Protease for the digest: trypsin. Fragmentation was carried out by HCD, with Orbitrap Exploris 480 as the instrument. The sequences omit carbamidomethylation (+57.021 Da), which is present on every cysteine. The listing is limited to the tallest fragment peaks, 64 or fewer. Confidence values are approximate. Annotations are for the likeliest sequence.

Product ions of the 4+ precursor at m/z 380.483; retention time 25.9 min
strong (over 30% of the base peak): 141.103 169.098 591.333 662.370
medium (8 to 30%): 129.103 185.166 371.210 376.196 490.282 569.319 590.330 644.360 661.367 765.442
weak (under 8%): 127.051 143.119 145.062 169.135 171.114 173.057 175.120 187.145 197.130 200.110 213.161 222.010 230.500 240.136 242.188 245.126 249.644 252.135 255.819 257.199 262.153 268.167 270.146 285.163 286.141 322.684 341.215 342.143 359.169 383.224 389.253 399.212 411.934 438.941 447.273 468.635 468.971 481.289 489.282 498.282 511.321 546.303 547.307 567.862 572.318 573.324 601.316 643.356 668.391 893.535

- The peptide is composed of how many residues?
  Residue count: 14.

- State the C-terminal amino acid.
  Arginine, symbol R.

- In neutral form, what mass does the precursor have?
  1517.903 Da, which is the difference m/z − 1.00728 multiplied by 4.

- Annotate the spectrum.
  175.120  y1 +R
262.153  y2 +S
399.212  y3 +H
200.110  y3(2+)
498.282  y4 +V
249.644  y4(2+)
569.319  y5 +A
285.163  y5(2+)
668.391  y6 +V
765.442  y7 +P
383.224  y7(2+)
255.819  y7(3+)
893.535  y8 +K
447.273  y8(2+)
567.862  y10(2+) +IK
411.934  y11(3+) +V
468.635  y13(3+) +GL
173.057  b2 +DG
286.141  b3 +L
245.126  y2-NH3
145.062  a2
468.971  y13(3+) M+1

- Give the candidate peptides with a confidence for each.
  DGLVIKKPVAVHSR
Conf.: 99%

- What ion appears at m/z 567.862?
  mz=567.862; ion=y10(2+); description=the last 10 residues (IKKPVAVHSR), charge 2+